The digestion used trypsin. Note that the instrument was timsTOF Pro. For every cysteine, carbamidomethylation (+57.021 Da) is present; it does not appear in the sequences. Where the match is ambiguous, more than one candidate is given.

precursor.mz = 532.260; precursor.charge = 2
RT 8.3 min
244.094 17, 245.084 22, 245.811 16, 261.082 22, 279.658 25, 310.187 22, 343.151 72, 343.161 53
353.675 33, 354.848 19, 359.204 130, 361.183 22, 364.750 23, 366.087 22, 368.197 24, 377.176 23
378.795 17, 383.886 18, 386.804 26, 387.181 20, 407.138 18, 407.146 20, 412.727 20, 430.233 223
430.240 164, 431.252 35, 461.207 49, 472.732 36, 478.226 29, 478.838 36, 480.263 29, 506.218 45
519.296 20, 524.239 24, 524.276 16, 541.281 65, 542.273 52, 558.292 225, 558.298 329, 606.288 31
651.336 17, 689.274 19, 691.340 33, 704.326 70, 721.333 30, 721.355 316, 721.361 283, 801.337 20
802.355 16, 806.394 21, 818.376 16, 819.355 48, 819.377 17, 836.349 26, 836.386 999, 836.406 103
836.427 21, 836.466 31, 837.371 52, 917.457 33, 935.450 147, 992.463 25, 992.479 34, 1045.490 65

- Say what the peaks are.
  359.204,y3 +SPR
430.240,y4 +A
558.298,y5 +Q
279.658,y5(2+)
721.361,y6 +Y
361.183,y6(2+)
836.386,y7 +D
935.450,y8 +V
992.479,y9 +G
343.161,b4
506.218,b5 +Y
541.281,y5-NH3
704.326,y6-NH3
818.376,y7-H2O
819.355,y7-NH3
917.457,y8-H2O
478.226,a5
819.377,y7-H2O M+1

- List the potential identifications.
  AGVDYQASPR (prob. 99%)

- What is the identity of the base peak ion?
  You are looking at y7 at m/z 836.386, which corresponds to the last 7 residues (DYQASPR), charge 1+.

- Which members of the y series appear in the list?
  y3, y4, y5, y6, y7, y8 and y9.